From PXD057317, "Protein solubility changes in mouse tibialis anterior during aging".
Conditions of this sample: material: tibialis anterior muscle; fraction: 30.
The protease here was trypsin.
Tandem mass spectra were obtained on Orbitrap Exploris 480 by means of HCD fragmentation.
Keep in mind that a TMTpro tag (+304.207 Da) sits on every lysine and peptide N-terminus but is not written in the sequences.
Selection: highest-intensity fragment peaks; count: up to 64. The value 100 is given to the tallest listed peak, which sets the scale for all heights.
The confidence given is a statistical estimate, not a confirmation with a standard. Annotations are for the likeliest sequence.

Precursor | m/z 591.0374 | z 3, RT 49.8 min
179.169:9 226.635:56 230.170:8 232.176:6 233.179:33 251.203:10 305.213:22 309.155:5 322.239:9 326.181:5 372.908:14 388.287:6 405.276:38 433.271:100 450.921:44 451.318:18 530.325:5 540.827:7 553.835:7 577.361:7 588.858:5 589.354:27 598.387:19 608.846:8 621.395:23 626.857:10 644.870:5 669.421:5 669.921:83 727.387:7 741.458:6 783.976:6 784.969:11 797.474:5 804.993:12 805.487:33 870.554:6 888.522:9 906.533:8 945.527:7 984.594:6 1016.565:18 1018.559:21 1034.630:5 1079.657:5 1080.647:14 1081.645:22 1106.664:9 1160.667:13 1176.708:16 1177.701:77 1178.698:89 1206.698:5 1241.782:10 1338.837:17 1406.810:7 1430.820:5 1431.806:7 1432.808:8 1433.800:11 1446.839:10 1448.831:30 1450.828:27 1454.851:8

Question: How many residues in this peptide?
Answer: 7 amino acid residues.

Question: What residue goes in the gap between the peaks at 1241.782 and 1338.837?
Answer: A gap of 97.055 fits proline (P), residue mass 97.053.

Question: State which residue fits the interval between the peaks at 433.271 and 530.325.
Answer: The spacing comes out at 97.054. That corresponds to proline (P), residue mass 97.053.

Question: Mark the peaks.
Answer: y(1) +K (451.318), y(2) +F (598.387), y(5) +PNK (1241.782), y(5)²⁺ (621.395), y(6) +P (1338.837), y(6)²⁺ (669.921), b(1) +Q (433.271), b(2) +P (530.325), a(1) (405.276), internal PPN (309.155), internal PPNK (741.458), internal PPNKF (888.522), cleaved tag (305.213)

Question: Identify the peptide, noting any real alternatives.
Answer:
  QPPNKFK 90%

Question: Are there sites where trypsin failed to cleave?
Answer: Yes; the enzyme missed 1, after K5.